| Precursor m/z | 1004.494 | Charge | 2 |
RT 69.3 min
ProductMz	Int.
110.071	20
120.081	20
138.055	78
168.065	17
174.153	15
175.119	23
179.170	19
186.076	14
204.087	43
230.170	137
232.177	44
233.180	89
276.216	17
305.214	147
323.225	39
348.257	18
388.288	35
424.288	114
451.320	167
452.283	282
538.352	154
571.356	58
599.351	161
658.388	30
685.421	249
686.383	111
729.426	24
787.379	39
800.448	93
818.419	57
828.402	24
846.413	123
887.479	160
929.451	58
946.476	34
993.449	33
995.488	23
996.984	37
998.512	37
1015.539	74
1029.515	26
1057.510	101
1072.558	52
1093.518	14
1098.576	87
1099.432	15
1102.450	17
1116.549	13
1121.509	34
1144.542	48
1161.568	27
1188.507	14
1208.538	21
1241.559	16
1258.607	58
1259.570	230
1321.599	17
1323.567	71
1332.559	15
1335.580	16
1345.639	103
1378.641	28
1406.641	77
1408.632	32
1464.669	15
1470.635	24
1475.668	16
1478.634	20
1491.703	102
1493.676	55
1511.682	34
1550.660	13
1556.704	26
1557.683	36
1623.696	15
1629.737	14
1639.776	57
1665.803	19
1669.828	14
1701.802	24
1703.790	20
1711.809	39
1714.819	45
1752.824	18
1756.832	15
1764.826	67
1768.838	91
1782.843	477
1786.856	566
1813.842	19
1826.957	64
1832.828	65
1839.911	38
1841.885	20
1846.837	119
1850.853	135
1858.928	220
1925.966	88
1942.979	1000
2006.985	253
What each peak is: 451.320 (y1 +K[TMTpro]), 538.352 (y2 +S), 685.421 (y3 +F), 800.448 (y4 +D), 887.479 (y5 +S), 1015.539 (y6 +Q), 1556.704 (y10), 452.283 (b1 +[TMTpro]-F), 599.351 (b2 +F), 686.383 (b3 +S), 846.413 (b4 +C[Carbamidomethyl]), 993.449 (b5 +M[Oxidation]), 1121.509 (b6 +Q), 1208.538 (b7 +S), 1323.567 (b8 +D), 1470.635 (b9 +F), 998.512 (y6-NH3), 1098.576 (y7-CH4SO), 1258.607 (y8-CH4SO), 1345.639 (y9-CH4SO), 828.402 (b4-H2O), 929.451 (b5-CH4SO), 1057.510 (b6-CH4SO), 1144.542 (b7-CH4SO), 1259.570 (b8-CH4SO), 1406.641 (b9-CH4SO), 1493.676 (b10-CH4SO), 424.288 (a1), 571.356 (a2), 658.388 (a3), 818.419 (a4), 1093.518 (a6), 995.488 (precursor-H2O^2), 120.081 (imm(F)), 305.214 (whole tag)
Peptide call: [TMTpro]-FFSC[Carbamidomethyl]M[Oxidation]QSDFSK[TMTpro]
Assignment confidence: almost certain
Elemental formula: C77[13C]14H136N16[15N]4O26S2
Calculated monoisotopic mass: 2006.9727 Da
Taxon: Rattus norvegicus
Neutral mass: 2006.973 Da
Residues whose order the peaks leave open: none

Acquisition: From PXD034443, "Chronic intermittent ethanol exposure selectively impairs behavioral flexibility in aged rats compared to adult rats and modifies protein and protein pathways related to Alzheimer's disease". This one is from Rattus norvegicus. Conditions of this sample: material: hippocampus; time: aged (70 weeks old at start); tmt mix: ethanol gavage and water gavage rats; fraction: 13. Proteins were cut into peptides with trypsin. Data acquired on Q Exactive HF.